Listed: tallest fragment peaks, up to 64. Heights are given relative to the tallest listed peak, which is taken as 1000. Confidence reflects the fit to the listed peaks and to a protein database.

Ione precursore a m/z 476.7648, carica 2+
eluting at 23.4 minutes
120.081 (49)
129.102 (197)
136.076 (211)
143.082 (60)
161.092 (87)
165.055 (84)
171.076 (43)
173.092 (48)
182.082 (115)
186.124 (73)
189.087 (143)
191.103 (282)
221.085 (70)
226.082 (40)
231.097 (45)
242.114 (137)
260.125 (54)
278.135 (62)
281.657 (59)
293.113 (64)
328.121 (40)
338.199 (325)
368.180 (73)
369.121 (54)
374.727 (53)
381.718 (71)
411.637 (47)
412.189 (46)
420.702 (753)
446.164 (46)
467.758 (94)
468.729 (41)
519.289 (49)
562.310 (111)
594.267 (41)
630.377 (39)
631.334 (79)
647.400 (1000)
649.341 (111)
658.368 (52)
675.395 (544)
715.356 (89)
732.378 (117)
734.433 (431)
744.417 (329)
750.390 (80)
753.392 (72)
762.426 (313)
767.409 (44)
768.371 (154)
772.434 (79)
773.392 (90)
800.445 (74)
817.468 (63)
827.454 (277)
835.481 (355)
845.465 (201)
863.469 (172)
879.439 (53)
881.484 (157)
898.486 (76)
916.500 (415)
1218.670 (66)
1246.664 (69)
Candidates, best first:
#1 RKYGGISTA (98%)
Monoisotopic mass: 951.5138 Da
Precursor error: +1.3 ppm
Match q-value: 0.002
Source protein: RNA-binding protein 10 (RBM10, P98175)
Position in protein: 836-844
Observed mass: 951.515 Da
Assigned peaks:
- immonium Y, 136.076
- y(2)-H2O+, 173.092
- y(2)+, 191.103
- y(3)-H2O+, 260.125
- y(3)+, 278.135
- b(5)++, 281.657
- b(6)++, 338.199
- b(7)++, 381.718
- precursor-H2O++, 467.758
- b(5)+, 562.310
- a(6)+, 647.400
- b(6)-NH3+, 658.368
- b(6)+, 675.395
- a(7)+, 734.433
- b(7)-H2O+, 744.417
- b(7)+, 762.426
- a(8)+, 835.481
- b(8)-H2O+, 845.465
- b(8)+, 863.469

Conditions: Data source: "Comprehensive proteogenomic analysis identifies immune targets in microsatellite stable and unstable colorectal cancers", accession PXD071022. The material is from Homo sapiens. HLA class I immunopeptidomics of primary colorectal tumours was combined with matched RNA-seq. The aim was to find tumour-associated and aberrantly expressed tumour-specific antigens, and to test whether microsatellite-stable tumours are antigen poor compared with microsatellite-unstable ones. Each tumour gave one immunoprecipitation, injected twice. Digestion: none; peptides measured without protease treatment. MS instrument: Orbitrap Ascend.